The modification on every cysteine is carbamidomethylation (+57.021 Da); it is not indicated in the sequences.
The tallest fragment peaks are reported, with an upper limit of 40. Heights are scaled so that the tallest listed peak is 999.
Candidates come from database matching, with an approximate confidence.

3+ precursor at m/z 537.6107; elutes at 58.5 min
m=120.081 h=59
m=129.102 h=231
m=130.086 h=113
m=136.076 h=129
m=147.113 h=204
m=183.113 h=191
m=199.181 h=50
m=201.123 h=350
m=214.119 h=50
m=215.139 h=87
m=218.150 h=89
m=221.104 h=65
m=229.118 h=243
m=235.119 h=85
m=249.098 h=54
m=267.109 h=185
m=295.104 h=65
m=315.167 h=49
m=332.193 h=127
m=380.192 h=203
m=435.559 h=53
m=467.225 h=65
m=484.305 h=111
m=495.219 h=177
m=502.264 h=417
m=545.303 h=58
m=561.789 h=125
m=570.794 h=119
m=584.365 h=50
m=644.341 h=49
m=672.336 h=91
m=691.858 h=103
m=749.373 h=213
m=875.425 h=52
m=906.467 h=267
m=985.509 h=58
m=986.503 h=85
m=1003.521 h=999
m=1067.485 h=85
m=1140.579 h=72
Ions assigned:
129.102 → y1-H2O
130.086 → y1-NH3
136.076 → Y immonium
147.113 → y1
201.123 → a2
214.119 → internal-NV
218.150 → y2
229.118 → b2
235.119 → internal-HP
249.098 → internal-EH-H2O
267.109 → internal-EH
315.167 → y3-NH3
332.193 → y3
380.192 → internal-IEH
495.219 → internal-DIEH
502.264 → y9(2+)
545.303 → y5
561.789 → y10-H2O(2+)
570.794 → y10(2+)
672.336 → internal-PPTYNV
691.858 → y12(2+)
749.373 → y13(2+)
906.467 → y8
985.509 → y9-H2O
986.503 → y9-NH3
1003.521 → y9
1140.579 → y10
Suggested sequence: LDIEHPPTYNVNAK
Probability correct: 99%
Lower-ranked matches: nothing close
Molecular formula: C72H111N19O23; Mass error: +0.2 ppm

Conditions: Protease used: trypsin. Mass spectrometer Orbitrap Exploris 480, fragmentation HCD.